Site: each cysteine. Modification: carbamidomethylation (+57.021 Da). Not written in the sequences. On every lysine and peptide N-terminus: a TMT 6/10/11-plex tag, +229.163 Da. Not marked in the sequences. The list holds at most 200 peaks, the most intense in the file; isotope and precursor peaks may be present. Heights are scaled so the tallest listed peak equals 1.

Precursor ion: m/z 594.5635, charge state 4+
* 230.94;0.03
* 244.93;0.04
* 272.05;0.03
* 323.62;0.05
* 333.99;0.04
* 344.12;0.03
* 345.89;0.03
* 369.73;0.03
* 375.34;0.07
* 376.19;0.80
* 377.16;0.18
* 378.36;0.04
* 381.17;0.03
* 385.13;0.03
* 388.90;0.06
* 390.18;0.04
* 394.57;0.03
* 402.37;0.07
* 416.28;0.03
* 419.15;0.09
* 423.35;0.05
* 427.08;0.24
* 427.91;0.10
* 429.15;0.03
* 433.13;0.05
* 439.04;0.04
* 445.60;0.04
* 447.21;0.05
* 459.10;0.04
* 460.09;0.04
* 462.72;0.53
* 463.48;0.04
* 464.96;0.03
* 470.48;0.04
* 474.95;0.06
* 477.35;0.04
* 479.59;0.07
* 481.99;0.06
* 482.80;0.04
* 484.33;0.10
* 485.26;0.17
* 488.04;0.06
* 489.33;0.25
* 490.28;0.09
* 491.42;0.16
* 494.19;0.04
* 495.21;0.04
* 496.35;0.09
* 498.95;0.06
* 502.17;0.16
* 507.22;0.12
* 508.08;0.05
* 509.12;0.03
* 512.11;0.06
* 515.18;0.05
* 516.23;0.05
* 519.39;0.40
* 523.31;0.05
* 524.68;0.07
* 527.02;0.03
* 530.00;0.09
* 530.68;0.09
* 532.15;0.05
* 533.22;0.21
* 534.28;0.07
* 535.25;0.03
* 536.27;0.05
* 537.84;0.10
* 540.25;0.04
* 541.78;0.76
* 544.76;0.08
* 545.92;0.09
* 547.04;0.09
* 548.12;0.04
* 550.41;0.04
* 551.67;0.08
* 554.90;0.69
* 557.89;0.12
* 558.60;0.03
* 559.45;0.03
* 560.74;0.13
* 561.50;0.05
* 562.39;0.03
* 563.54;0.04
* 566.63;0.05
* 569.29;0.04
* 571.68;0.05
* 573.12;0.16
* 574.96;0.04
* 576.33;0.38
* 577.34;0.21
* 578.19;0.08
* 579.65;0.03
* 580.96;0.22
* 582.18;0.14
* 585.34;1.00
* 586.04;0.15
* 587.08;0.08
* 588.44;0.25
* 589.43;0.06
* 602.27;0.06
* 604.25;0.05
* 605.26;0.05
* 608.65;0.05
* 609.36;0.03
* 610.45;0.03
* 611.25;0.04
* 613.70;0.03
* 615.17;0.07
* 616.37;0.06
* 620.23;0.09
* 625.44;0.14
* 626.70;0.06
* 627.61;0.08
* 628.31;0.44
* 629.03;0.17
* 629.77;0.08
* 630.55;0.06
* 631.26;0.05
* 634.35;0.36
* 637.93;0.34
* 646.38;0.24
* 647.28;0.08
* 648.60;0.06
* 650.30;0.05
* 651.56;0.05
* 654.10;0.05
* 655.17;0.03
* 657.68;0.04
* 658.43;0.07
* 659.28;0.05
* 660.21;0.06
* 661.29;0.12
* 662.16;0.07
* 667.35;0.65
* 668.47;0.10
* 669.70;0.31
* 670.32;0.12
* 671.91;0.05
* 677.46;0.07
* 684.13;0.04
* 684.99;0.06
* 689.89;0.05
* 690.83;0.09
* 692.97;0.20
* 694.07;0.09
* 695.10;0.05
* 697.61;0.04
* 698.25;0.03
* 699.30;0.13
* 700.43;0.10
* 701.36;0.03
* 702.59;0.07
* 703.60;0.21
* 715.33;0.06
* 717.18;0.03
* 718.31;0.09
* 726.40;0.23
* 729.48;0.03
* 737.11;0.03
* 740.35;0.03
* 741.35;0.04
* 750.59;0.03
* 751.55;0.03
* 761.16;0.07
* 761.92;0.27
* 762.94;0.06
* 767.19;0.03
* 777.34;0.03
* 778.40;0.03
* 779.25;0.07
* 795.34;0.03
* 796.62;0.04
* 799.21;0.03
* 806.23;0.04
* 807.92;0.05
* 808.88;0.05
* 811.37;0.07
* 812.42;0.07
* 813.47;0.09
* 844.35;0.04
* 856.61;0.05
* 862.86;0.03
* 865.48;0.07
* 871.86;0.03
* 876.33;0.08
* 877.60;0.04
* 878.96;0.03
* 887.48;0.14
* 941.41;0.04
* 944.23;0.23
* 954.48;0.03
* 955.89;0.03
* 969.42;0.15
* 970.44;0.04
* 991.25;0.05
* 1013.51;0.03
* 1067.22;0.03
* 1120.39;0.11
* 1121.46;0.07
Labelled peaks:
376.19: y(1) +K
489.33: y(2) +I
519.39: y(7)(2+)
554.90: y(8)(2+) +A
692.97: y(10)(2+) +EF
533.22: b(3) +DGM
646.38: b(4) +L
876.33: b(6) +DD
1120.39: b(8) +DE
560.74: b(8)(2+)
634.35: b(9)(2+) +F
669.70: b(10)(2+) +A
726.40: b(11)(2+) +L
761.92: b(12)(2+) +A
887.48: b(14)(2+) +NH
944.23: b(15)(2+) +L
625.44: b(9)-H2O(2+)
462.72: y(6)(2+) or y(10)(3+)
628.31: y(9)(2+) or b(4)-H2O
377.16: y(1) iso1
490.28: y(2) iso1
534.28: b(3) iso1
647.28: b(4) iso1
1121.46: b(8) iso1
Candidate sequences:
  DGMLDDDEFALANHLIK | 0.99
Modified residues: only the fixed ones
Chemical formula: C99[13C]8H169N23[15N]2O33S
Calculated monoisotopic mass: 2374.2244 Da
Intensity explained: 31%
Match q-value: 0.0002
Protein: EH domain-containing protein 3 (EHD3, Q9NZN3)
Organism: Homo sapiens

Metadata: Sample species: Homo sapiens. Brain capillaries lysed in DDM buffer, sonicated, reduced/alkylated, TCA-precipitated, LysC/trypsin digested, TMT 10-plex labelled, pooled, high-pH reversed-phase fractionated into 8 fractions; LC-MS2/MS3 on Orbitrap Fusion. The peptides result from digestion with trypsin. MS instrument: Orbitrap Fusion | fragmentation: CID. MS2 resolution: low (0.5 m/z tolerance).